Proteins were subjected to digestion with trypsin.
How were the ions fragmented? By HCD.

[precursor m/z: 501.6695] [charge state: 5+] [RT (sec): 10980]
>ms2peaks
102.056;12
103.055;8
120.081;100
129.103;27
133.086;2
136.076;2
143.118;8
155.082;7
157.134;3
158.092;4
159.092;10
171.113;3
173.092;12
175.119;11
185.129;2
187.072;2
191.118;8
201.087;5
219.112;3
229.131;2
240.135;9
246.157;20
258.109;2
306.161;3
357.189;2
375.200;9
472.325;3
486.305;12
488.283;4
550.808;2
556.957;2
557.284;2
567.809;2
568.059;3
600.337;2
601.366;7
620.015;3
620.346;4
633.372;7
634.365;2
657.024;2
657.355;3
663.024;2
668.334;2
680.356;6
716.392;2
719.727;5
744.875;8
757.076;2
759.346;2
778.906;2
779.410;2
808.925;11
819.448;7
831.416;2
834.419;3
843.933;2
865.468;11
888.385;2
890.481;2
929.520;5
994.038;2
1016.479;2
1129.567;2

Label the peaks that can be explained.
102.056 immonium E, 120.081 immonium F, 143.118 internal-GL-CO, 158.092 y1-NH3, 171.113 internal-GL, 173.092 internal-AE-CO, 175.119 y1, 187.072 internal-EG, 191.118 a2, 201.087 internal-AE, 219.112 b2, 229.131 y2-NH3, 246.157 y2, 258.109 internal-AEG, 357.189 y3-H2O, 375.200 y3, 488.283 y4, 550.808 y9++, 600.337 y10++, 601.366 y5, 620.015 y15+++, 620.346 y15+++ isotope, 663.024 y16+++, 680.356 y11++, 716.392 y6, 719.727 y18+++, 744.875 y12++, 808.925 y13++, 831.416 y7, 865.468 y14++, 929.520 y15++, 994.038 y16++

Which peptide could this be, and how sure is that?
* FAEGLEKLKEC(cam)VLRDDLLEAR (99%)

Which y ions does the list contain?
y1, y2, y3, y4, y5, y6, y7, y9, y10, y11, y12, y13, y14, y15, y16 and y18.

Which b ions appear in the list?
b2.